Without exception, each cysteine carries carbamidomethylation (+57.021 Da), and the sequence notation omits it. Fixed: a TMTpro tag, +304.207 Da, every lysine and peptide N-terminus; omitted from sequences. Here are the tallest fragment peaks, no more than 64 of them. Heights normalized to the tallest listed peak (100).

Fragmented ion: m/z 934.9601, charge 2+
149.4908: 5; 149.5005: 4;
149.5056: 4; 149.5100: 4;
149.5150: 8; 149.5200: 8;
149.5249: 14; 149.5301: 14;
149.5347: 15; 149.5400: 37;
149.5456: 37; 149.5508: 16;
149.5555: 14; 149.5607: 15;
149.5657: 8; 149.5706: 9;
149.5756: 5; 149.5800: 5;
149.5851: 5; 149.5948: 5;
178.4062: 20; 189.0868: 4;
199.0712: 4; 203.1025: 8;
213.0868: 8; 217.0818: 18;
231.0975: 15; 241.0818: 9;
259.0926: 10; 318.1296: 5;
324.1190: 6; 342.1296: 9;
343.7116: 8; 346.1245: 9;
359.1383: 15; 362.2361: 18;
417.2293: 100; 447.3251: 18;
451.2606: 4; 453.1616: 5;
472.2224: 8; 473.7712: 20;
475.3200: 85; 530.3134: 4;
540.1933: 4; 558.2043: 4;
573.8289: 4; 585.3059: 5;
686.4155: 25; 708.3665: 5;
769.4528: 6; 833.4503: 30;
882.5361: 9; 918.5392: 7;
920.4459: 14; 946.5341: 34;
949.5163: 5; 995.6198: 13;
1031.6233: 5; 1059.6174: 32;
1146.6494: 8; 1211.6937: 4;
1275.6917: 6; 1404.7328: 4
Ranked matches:
- GIPNM(+15.99)LLSEEETES 0.99
PTMs: oxidation on M5; Theoretical neutral mass: 1867.9046 Da; Mass error: +0.6 ppm; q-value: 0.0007; Protein's organism: Homo sapiens; Neutral mass: 1867.906 Da
Fragment annotation: 475.32 [b2] | 946.53 [b6] | 1059.62 [b7] | 833.45 [b5] | 686.42 [b4] | 447.33 [a2] | 362.24 [b1] | 217.08 [y2-H2O] | 359.14 [internal-PNM(+15.99)] | 995.62 [b7-CH4SO] | 882.54 [b6-CH4SO] | 346.12 [internal-SEE] | 472.22 [internal-IPNM(+15.99)] | 1146.65 [b8] | 918.54 [a6] | 1275.69 [b9] | 769.45 [b5-CH4SO] | 318.13 [y3-H2O] | 1031.62 [a7] | 585.31 [internal-PNM(+15.99)LL] | 1404.73 [b10] | 1211.69 [b9-CH4SO]

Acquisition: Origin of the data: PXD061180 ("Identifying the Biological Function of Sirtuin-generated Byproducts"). The sample derives from Homo sapiens. Conditions of this sample: strain: HCT116; material: cell lysate; extract: soluble fraction after 48-58 °C heat gradient; multiplexed treatments: water control, O-acetyl-ADP-ribose, ADP-ribose, nicotinamide, NAD, AMP (1 mM each). Digestion: trypsin. Instrument and fragmentation method: Orbitrap Fusion Lumos, HCD.